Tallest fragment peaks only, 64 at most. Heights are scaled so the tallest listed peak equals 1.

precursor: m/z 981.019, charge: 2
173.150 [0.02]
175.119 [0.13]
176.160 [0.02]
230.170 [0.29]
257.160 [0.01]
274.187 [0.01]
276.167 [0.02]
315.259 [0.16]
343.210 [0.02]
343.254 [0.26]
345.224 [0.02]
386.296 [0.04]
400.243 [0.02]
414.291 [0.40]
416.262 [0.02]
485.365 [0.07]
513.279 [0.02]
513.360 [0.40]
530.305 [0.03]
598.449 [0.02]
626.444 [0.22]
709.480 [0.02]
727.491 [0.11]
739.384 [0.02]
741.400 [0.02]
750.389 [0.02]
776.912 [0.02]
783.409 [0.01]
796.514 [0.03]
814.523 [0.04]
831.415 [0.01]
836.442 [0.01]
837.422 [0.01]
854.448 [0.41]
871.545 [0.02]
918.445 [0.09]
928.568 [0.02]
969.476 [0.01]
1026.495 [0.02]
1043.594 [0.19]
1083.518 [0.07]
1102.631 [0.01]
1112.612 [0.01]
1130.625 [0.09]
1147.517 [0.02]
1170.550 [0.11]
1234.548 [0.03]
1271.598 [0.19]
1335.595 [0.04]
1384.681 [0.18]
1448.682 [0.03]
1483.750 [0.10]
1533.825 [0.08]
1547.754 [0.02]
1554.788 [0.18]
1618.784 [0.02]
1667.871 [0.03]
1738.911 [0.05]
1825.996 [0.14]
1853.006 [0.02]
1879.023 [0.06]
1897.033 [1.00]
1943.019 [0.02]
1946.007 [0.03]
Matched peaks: y1 (175.119); whole tag (230.170); y2-17 (257.160); y2 (274.187); a1 (315.259); b1 (343.254); y3 (345.224); a2 (386.296); b2 (414.291); y4 (416.262); a3 (485.365); y5-17 (513.279); b3 (513.360); y5 (530.305); a4 (598.449); b4 (626.444); b5-18 (709.480); b5 (727.491); b6-18 (796.514); b6 (814.523); y8 (831.415); y9-64 (854.448); b7 (871.545); y9 (918.445); b8 (928.568); y10-64 (969.476); y11-64 (1026.495); b9 (1043.594); y12-64 (1083.518); a10 (1102.631); b10-18 (1112.612); b10 (1130.625); y12 (1147.517); y13-64 (1170.550); y13 (1234.548); y14-64 (1271.598); y14 (1335.595); y15-64 (1384.681); y15 (1448.682); y16-64 (1483.750); y16 (1547.754); y17-64 (1554.788); y17 (1618.784)
ID: [TMT6plex]-IAVLTSGGDSPGM[Oxidation]NAAVR
Certainty: 98%
Other contenders: nothing close
PTMs: a TMT 6/10/11-plex tag on the N-terminus and oxidation on M13 | Chemical formula: C79[13C]4H142N23[15N]O28S | Explained intensity: 72% | Precursor neutral mass: 1960.023 Da

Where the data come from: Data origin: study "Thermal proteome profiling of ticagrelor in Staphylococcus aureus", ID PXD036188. organism=Staphylococcus aureus. Recorded for this sample: tmt mix: ticagrelor doses and temperatures (2D thermal proteome profiling). For digestion, trypsin was used. The instrument was Q Exactive.